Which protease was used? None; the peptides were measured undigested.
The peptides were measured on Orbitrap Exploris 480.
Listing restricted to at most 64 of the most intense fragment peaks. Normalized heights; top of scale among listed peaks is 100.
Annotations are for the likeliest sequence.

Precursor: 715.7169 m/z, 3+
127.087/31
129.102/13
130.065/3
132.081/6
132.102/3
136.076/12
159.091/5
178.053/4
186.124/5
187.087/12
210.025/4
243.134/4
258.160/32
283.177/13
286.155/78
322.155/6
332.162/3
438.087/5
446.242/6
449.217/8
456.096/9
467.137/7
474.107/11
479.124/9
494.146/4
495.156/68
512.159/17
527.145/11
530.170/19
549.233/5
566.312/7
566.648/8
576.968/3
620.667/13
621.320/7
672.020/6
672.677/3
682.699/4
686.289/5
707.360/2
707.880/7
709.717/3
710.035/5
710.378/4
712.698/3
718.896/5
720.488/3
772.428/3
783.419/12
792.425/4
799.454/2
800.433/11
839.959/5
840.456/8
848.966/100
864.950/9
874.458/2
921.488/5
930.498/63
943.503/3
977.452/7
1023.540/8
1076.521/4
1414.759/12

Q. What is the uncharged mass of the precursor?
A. M = (m/z − 1.00728) × 3 = 2144.129 Da.

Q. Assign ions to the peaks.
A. y1 +L = 132.102 | y4 +C(cam)QE = 549.233 | y5 +H = 686.289 | y7 +KY = 977.452 | y8 +V = 1076.521 | y11 +PLK = 1414.759 | y11(2+) = 707.880 | y13(2+) +GK = 800.433 | y14(2+) +P = 848.966 | y14(3+) = 566.312 | y15(2+) +Y = 930.498 | y15(3+) = 620.667 | y16(2+) +W = 1023.540 | b2 +VW = 286.155 | b3 +Y = 449.217 | y2-18 = 243.134 | y14-18(2+) = 839.959 | y14-17(2+) = 840.456 | y15-18(2+) = 921.488 | a2 = 258.160 | prec-18(3+) = 709.717 | prec-17(3+) = 710.035 | int. GK = 186.124 | int. PGK = 283.177 | int. YPGK = 446.242 | Imm-Y = 136.076 | Imm-W = 159.091 | y14(3+) M+1 = 566.648

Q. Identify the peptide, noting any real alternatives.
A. VWYPGKPLKVKYHC(cam)QEL (prob. 99%)